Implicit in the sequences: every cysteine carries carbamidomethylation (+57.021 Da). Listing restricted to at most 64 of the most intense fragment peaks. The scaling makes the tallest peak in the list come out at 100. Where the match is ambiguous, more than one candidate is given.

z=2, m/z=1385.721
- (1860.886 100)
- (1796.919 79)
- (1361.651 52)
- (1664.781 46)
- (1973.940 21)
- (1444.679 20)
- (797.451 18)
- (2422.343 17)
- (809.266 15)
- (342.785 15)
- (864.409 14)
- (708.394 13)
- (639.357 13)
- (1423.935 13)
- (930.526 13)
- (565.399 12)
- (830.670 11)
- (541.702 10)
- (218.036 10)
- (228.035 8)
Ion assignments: {"1860.886": "y17+", "1361.651": "y12+", "1664.781": "y15+", "797.451": "b8+", "864.409": "y7+"}
Peptide: ASLQIGNILPVGVM(+15.99)PEGTIVCSLEEK (60%) / anything else (40%)
Measured neutral mass: 2769.427 Da

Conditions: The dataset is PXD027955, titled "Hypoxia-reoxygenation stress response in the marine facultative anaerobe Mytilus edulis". The sample originates from Mytilus edulis. Conditions of this sample: material: digestive gland mitochondria; extract: phosphoprotein enrichment; treatment: hypoxia-reoxygenation (10 min anoxia, 15 min reoxygenation). The protease here was trypsin. Run on Q Exactive.